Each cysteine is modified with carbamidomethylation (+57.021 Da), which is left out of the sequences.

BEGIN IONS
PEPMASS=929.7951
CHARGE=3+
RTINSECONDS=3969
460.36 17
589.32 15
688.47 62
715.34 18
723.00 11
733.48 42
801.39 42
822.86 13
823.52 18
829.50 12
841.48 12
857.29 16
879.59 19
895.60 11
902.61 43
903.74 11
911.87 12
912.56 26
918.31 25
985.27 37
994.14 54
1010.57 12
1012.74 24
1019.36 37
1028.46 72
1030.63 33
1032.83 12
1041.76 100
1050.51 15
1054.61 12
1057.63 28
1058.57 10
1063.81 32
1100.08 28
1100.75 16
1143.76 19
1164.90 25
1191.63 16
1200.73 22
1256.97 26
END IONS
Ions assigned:
y4 460.36
y5 589.32
y6 688.47
b8-H2O 715.34
b15 2+ 723.00
b8 733.48
y7 801.39
b17 2+ 822.86
b18 2+ 879.59
y8 902.61
y8 isotope 903.74
b20-H2O 2+ 985.27
b20 2+ 994.14
y9-H2O 1012.74
y19 2+ 1028.46
y9 1030.63
b21-H2O 2+ 1041.76
b21 2+ 1050.51
y20-H2O 2+ 1054.61
b11 1057.63
b11 isotope 1058.57
y20 2+ 1063.81
b22 2+ 1100.08
y10 1143.76
b23 2+ 1164.90
b25 2+ 1256.97
First choice: VGDEGGFAPNLGSNEEALQTIVEAIEK, probability 0.90
Modified residues: none | Monoisotopic mass: 2786.3610 Da | Explained intensity: 77% | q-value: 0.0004 | Source protein: Enolase (eno, P37869) | Cleavage: one end was not made by the enzyme | Order not fixed by the main ion series: V1-F7, P9-L11, G12-E15, E16-A17, A24-I25, E26-K27

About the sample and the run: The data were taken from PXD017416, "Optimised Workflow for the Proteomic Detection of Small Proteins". The material is from Bacillus subtilis subsp. subtilis str. 168. Sample conditions: strain: 168 trp+; material: cells (intracellular proteins); extract: Lys-C digest; method: LTQ Orbitrap Elite, CID. The data were collected using CID fragmentation. Low-resolution MS/MS; allow 0.5 m/z on fragment masses.